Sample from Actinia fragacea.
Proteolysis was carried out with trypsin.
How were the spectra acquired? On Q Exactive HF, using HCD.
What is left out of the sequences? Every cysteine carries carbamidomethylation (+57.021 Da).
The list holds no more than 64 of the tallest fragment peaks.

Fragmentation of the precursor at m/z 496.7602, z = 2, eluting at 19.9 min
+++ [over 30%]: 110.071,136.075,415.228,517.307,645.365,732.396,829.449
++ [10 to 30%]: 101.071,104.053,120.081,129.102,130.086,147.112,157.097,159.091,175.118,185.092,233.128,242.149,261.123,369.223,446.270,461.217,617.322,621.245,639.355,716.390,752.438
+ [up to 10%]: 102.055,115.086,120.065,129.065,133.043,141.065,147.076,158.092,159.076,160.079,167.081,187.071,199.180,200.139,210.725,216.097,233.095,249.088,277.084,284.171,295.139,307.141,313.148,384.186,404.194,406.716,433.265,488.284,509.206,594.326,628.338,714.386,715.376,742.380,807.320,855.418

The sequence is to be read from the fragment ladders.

The precursor ion (m/z 496.7602, charge 2+) has a neutral mass of 991.506 Da.

Start at 19.018 (water plus a proton) and follow the y series from the C-terminus:
y1 175.118: +156.100 = R
y ion 446.270: +271.152 = a gap of unknown composition
y ion 517.307: +71.037 = A
y ion 645.365: +128.058 = Q
y ion 732.396: +87.031 = S
y ion 829.449: +97.053 = P
From: last y ion; to: whole peptide (MH+); difference: 163.06 = Y

That gives YPSQA{271.152}R; these steps do not settle the rest.

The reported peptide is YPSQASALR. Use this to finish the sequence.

271.152: SAL, 271.153 by calculation
Whole peptide: calculated 991.509 Da, measured 991.506.

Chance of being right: 99%
Matched peaks: 101.071 = imm. Q, 136.075 = imm. Y, 141.065 = int AS-H2O, 157.097 = int PS-CO, 158.092 = y1-NH3, 159.076 = int AS, 167.081 = int PS-H2O, 175.118 = y1, 185.092 = int PS, 216.097 = int SQ, 233.128 = a2, 261.123 = b2, 295.139 = int PSQ-H2O, 313.148 = int PSQ, 384.186 = int PSQA, 406.716 = y8-NH3++, 415.228 = y8++, 446.270 = y4, 517.307 = y5, 628.338 = y6-NH3, 645.365 = y6, 714.386 = y7-H2O, 715.376 = y7-NH3, 732.396 = y7, 829.449 = y8